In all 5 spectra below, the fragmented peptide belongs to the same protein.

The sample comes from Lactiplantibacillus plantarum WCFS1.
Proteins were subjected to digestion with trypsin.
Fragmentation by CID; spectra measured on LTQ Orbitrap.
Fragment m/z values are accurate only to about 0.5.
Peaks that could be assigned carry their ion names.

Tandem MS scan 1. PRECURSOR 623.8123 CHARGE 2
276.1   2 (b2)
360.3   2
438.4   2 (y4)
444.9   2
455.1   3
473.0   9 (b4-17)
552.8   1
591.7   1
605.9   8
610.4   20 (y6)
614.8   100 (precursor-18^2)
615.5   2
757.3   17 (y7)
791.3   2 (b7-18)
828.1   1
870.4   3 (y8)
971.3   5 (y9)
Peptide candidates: {"QFTLFGDAGYK": 0.99}

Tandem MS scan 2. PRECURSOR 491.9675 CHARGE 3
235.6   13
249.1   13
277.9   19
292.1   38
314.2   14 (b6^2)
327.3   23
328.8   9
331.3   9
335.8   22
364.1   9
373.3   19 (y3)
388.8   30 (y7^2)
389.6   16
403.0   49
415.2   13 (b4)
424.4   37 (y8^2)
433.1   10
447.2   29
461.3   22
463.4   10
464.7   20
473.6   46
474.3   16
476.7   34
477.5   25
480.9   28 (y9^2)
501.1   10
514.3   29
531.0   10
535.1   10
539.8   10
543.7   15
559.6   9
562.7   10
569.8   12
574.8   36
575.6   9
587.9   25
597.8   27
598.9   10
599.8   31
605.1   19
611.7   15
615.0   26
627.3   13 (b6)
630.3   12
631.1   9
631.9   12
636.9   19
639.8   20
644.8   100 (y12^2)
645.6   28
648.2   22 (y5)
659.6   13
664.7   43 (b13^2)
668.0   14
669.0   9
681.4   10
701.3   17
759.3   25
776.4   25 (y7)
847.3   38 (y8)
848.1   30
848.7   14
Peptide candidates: {"GKDNVLAGAFKLLK": 0.99}

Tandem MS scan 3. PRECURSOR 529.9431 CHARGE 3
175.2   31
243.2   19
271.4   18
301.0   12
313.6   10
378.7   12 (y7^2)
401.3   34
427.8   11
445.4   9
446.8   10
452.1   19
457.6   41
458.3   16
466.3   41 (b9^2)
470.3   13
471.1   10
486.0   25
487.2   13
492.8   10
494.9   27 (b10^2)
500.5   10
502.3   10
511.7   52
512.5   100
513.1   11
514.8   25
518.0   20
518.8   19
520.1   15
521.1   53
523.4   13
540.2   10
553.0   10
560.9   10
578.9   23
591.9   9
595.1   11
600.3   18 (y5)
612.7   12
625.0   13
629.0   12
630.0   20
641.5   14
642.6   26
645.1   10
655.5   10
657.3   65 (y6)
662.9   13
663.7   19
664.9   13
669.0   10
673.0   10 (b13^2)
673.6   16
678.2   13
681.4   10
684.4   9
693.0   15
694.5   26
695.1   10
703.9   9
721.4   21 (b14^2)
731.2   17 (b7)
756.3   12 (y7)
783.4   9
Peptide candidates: {"GTKSGNWTVGIQDPK": 0.99}

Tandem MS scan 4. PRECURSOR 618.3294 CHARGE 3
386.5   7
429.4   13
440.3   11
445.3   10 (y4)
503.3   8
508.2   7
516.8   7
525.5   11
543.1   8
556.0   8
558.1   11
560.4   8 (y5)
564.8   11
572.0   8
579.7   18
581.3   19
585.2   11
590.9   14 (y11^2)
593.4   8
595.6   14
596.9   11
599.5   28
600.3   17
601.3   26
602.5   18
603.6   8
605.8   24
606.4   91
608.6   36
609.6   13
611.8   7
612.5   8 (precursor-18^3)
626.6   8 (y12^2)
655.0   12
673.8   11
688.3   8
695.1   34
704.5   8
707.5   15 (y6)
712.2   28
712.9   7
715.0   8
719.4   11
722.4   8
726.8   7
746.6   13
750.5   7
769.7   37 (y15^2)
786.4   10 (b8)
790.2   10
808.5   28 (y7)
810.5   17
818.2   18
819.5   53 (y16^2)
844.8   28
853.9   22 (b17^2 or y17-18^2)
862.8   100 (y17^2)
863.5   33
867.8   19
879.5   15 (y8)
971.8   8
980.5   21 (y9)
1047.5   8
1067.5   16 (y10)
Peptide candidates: {"KSVDGDALSTATFDKGLK": 0.99}

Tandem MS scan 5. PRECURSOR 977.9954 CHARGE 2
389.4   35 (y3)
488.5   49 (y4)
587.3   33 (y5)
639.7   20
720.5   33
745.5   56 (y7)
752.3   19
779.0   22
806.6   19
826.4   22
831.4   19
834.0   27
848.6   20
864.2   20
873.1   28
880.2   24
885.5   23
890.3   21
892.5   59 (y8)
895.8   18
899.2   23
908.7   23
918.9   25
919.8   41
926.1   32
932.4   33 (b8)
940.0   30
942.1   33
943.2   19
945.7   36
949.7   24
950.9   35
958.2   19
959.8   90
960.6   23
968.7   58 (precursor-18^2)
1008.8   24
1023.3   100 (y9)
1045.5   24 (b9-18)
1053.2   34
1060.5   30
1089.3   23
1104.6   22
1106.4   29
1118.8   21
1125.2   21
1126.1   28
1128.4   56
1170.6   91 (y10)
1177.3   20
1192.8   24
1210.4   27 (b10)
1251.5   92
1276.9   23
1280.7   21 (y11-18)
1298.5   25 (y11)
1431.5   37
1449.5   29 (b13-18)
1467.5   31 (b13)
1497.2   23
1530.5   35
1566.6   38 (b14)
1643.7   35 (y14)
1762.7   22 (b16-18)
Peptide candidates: {"TPIEDTQFMM[+15.9949]GTVVTLR": 0.98}

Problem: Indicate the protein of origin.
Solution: FAD:protein FMN transferase (apbE1, F9UMN9).

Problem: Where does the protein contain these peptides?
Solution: TPIEDTQFMMGTVVTLR (71-87), GKDNVLAGAFKLLK (92-105), GTKSGNWTVGIQDPK (255-269), KSVDGDALSTATFDKGLK (328-345), QFTLFGDAGYK (379-389).

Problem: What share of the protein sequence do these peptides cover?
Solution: 75 of 397 amino acid residues (19%).